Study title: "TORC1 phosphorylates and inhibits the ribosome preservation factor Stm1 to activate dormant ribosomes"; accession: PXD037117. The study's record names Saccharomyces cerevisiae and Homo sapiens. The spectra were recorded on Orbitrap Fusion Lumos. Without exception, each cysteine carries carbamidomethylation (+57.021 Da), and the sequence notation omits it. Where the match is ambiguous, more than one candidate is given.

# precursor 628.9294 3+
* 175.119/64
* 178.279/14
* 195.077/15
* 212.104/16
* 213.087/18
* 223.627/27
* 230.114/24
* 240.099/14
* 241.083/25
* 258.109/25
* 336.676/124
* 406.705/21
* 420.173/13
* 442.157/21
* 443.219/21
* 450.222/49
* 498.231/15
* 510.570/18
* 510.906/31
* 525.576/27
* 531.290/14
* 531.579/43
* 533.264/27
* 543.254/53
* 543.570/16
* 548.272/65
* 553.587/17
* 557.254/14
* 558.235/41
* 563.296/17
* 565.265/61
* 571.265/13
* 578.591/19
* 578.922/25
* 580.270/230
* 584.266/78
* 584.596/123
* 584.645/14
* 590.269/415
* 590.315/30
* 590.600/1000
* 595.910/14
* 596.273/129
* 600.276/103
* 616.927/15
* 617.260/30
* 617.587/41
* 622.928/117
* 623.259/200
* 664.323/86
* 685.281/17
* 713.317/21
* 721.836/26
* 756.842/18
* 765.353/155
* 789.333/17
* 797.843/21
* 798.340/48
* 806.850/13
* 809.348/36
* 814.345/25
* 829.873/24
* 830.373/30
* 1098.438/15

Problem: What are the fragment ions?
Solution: y1 +R = 175.119, y3^2 +RD = 223.627, y5^2 +PE = 336.676, y6^2 +S(+79.97) = 420.173, y12^2 = 713.317, y14^2 +SD = 814.345, b2 +QE = 258.109, y7-H3PO4^2 = 406.705, y8-H3PO4^2 = 450.222, y10-H3PO4^2 = 543.254, y11-H3PO4^2 = 600.276, y12-H3PO4^2 = 664.323, y13-H3PO4^2 = 721.836, y14-H3PO4^2 = 765.353, y15-H3PO4^2 = 829.873, b2-H2O = 240.099, b2-NH3 = 241.083, b4-H2O = 442.157, b6-NH3 = 685.281, b11-H3PO4^2 = 558.235, b15-H3PO4^2 = 806.850, a2 = 230.114, precursor-H3PO4^3 = 596.273, precursor-H2O^3 = 622.928, precursor-NH3^3 = 623.259, PERD internal = 498.231, y15-H3PO4^2+i = 830.373

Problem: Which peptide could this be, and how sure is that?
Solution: {"QESDKNGESAS(+79.97)PERDR": "very strong"}

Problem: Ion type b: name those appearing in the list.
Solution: b2.